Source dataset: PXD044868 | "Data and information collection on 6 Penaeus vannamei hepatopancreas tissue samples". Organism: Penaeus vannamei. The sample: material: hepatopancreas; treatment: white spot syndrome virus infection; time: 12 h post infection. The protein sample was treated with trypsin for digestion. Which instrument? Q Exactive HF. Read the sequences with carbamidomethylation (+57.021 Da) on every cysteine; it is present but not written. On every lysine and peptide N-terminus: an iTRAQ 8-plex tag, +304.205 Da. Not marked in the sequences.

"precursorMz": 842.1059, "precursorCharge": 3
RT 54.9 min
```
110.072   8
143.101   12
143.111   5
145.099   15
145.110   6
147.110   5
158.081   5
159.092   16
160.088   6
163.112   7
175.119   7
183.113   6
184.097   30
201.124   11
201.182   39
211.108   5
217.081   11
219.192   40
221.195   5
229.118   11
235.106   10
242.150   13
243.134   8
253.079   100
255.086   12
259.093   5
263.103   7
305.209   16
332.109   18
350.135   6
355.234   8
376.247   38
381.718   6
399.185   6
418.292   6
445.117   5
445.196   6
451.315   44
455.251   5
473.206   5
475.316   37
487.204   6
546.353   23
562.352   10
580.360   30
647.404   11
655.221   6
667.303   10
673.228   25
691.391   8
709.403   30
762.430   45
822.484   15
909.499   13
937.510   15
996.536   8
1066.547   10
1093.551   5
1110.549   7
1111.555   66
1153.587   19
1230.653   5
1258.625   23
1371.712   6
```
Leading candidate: AVATDFSDFLSEDLEEK
How sure: 0.99
Lower-ranked matches: none
Theoretical neutral mass: 2523.2842 Da
Intensity explained: 55%
Backbone bonds with an ion: 16 of 16
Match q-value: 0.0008
From protein: procollagen-proline 4-dioxygenase (C7M84_002584, A0A3R7PVX0)
Protein's organism: Penaeus vannamei
Measured neutral mass: 2523.296 Da
Order not fixed by the main ion series: none
Labelled peaks: 451.315 y1 | 580.360 y2 | 709.403 y3 | 822.484 y4 | 937.510 y5 | 1066.547 y6 | 1153.587 y7 | 376.247 b1 | 475.316 b2 | 546.353 b3 | 647.404 b4 | 762.430 b5 | 909.499 b6 | 996.536 b7 | 1111.555 b8 | 1258.625 b9 | 1371.712 b10 | 562.352 y2-H2O | 691.391 y3-H2O | 1093.551 b8-H2O | 183.113 int LS-H2O | 201.124 int LS | 217.081 int TD | 229.118 int DL | 235.106 int FS | 243.134 int LE | 259.093 int EE | 263.103 int DF | 332.109 int SED | 350.135 int DFS | 487.204 int EDLE